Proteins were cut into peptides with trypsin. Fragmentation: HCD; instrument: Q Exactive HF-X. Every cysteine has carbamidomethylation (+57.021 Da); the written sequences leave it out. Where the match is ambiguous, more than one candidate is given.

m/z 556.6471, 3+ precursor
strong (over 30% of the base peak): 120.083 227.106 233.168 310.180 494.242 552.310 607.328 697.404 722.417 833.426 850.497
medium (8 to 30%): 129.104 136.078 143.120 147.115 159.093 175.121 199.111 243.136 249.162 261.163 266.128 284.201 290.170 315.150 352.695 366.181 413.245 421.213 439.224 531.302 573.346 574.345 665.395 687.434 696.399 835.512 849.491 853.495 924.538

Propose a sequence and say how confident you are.
  DLHQIPEIGLLEYK: 0.99

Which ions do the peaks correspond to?
129.104 y1-H2O; 136.078 Y immonium; 147.115 y1; 199.111 internal PE-CO; 227.106 internal PE; 243.136 internal EI; 266.128 internal HQ; 284.201 internal IGL; 310.180 y2; 352.695 b6²⁺; 366.181 b3; 413.245 internal EIGL; 421.213 y3-H2O; 439.224 y3; 494.242 b4; 531.302 y9²⁺; 552.310 y4; 607.328 b5; 665.395 y5; 722.417 y6; 833.426 b7

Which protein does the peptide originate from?
N-acetyldiaminopimelate deacetylase (CKN69_12905, A0A7Z8CWR7, Carnobacterium divergens), residues 14 to 27.

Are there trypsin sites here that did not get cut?
Count: 0.